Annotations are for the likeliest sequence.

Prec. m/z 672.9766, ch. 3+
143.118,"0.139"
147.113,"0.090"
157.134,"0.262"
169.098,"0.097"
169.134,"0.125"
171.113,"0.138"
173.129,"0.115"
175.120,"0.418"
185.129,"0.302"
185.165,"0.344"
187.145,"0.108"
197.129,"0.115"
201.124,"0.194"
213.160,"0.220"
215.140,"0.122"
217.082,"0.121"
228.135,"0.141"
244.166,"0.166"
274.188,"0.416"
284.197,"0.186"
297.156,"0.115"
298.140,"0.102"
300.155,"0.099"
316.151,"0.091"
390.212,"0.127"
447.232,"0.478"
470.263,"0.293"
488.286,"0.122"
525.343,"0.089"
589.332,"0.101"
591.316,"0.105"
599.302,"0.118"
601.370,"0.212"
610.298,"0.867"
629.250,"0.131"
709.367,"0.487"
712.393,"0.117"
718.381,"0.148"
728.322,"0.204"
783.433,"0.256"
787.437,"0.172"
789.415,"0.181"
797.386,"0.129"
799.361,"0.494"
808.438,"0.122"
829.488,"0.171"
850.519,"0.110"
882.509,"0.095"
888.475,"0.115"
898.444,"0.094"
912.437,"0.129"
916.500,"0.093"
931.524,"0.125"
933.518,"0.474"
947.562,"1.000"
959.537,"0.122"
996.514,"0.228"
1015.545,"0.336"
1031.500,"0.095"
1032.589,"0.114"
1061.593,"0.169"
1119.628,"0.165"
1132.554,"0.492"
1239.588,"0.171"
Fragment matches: 147.113 y1 | 629.250 y5 | 728.322 y6 | 799.361 y7 | 912.437 y8 | 610.298 b5
First choice: MDIHLSTC[+57.0215]FIAVDDHDK, probability 90%
Molecular formula: C86H133N23O29S2
Error: -0.1 ppm
Matched intensity: 14%
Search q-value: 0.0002
Protein: Glyoxalase-like domain protein (SRIMR7_16720, A0ABY3Z0H6)
Taxon: Streptomyces rimosus
Observed mass: 2015.908 Da
Stretches of unproven order: M1-L5, S6-F9, D13-D16

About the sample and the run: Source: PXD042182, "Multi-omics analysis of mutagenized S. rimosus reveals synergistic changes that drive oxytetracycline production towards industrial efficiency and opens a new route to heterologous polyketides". In terms of species, the sample is from Streptomyces rimosus subsp. rimosus. Sample details: material: cells. The peptides result from digestion with trypsin. Spectrometer: Q Exactive HF. Peaks come from MaxQuant's processed lists, in which most multiply charged fragments are given as 1+.